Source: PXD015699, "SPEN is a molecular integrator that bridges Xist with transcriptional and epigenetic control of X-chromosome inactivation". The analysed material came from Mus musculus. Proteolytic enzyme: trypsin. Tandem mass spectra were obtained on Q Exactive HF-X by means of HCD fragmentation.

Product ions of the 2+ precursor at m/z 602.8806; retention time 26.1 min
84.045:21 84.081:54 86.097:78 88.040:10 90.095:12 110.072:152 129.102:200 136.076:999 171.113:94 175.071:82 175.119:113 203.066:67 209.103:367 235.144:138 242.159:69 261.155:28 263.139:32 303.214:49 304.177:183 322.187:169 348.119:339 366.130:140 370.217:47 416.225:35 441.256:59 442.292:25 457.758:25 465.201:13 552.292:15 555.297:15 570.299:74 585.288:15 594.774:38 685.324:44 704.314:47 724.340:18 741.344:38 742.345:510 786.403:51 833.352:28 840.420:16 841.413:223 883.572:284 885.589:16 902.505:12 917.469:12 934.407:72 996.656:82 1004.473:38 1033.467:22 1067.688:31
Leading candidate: HAIPIIKEKR (99%)
Monoisotopic mass: 1203.7452 Da
Precursor mass error: +1.2 ppm
Share of listed intensity explained: 30%
Bonds covered: 5 of 9
Order not fixed by the main ion series: P4-E8
Interpreted peaks: {"84.045": "Imm-E-H2O", "84.081": "Imm-K-NH3", "86.097": "Imm-L/I", "110.072": "Imm-H", "175.119": "y1", "209.103": "b2", "303.214": "y2", "304.177": "b3-H2O", "322.187": "b3", "442.292": "y7^2+", "883.572": "y7", "996.656": "y8", "1067.688": "y9"}